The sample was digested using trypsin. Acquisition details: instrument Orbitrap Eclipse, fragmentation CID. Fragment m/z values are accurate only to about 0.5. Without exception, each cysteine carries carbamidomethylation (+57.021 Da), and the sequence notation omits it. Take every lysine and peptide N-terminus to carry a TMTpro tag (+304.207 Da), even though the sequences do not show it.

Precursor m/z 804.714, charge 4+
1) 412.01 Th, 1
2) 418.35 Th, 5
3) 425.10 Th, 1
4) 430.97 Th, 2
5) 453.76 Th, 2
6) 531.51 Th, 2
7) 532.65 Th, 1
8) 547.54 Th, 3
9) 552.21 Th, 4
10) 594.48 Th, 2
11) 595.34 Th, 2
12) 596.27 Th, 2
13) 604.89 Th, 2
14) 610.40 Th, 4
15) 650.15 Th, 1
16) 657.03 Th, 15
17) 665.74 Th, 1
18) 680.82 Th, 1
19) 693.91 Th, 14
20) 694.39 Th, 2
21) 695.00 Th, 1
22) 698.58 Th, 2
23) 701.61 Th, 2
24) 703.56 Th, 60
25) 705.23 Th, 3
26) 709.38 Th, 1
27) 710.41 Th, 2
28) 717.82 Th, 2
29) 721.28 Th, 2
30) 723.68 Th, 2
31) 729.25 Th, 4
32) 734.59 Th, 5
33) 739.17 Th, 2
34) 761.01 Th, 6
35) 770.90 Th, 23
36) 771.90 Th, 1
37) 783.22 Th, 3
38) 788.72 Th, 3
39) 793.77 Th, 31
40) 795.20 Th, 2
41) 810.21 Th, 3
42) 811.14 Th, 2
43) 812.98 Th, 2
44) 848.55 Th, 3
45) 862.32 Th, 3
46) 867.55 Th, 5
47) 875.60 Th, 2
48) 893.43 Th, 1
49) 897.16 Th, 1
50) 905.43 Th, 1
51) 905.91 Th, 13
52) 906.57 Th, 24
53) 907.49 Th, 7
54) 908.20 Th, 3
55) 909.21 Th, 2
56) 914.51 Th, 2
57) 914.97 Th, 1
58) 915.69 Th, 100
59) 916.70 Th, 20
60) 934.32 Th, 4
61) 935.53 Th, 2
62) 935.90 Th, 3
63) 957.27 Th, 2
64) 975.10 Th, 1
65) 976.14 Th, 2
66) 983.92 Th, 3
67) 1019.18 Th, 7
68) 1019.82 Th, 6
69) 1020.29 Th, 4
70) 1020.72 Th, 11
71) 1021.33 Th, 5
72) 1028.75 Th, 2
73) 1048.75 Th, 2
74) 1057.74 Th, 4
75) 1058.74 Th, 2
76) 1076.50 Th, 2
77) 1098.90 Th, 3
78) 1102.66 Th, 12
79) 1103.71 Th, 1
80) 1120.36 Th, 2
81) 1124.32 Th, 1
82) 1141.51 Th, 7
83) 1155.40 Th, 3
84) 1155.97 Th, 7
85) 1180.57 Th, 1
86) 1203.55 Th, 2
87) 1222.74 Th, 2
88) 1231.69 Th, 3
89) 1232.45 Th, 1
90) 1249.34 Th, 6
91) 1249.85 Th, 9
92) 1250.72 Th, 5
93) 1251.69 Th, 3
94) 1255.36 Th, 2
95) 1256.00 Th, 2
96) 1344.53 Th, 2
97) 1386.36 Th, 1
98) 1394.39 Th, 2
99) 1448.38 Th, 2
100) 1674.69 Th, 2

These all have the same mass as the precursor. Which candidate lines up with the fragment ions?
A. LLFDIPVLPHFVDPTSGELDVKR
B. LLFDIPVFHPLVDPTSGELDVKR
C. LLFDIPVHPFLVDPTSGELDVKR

LLFDIPVFHPLVDPTSGELDVKR, listed as B. b and y ions matched to peaks: 20 for A, 26 for B and 20 for C.

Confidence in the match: 0.99
Ion assignments: {"y14^2+": 915.69, "y10^2+": 703.56, "b4": 793.77, "b5": 906.57, "y18^3+": 770.90, "b9^2+": 693.91, "b13^2+": 905.91, "b7": 1102.66, "b8": 1249.85, "y18^2+": 1155.97, "b5 iso1": 907.49, "y11^2+": 761.01, "b8 iso1": 1250.72, "b1": 418.35, "y16^2+": 1057.74, "b8-H2O": 1231.69, "b12^2+": 848.55, "b2": 531.51, "b20^2+": 1256.00, "b7 iso1": 1103.71}